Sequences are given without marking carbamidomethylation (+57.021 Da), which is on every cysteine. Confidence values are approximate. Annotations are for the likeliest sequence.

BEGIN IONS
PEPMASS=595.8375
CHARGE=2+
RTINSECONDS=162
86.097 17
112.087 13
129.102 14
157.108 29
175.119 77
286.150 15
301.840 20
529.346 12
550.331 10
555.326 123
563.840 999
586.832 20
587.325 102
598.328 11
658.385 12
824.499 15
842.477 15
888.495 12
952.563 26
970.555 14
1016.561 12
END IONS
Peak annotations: 175.119 is y1 | 529.346 is y4 | 658.385 is y5 | 888.495 is b7 | 1016.561 is b8 | 157.108 is y1-H2O | 286.150 is y2-NH3 | 842.477 is y7-CH4SO | 598.328 is b5-CH4SO | 824.499 is b7-CH4SO | 952.563 is b8-CH4SO | 563.840 is precursor-CH4SO^2+ | 586.832 is precursor-H2O^2+ | 587.325 is precursor-NH3^2+ | 86.097 is immonium L/I | 112.087 is immonium R-NH3
Possible sequences: {"RKM(ox)TEIIQR": "near certain, 99%"}
Modified residues: oxidation on M3
Elemental formula: C49H91N17O15S
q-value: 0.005
Source protein: Small ribosomal subunit protein eS1 (RPS1, A0A8S8ZXF1)
Protein's organism: Sordaria macrospora
Precursor neutral mass: 1189.660 Da

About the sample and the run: The sample derives from Sordaria macrospora. Experimental condition: strain: R19027 (wild type); genotype: wild type; genome: PRJNA391581; material: mycelium; time: 7 days; medium: BMM liquid medium; method: trypsin digestion, pH 8. Proteins were cut into peptides with trypsin.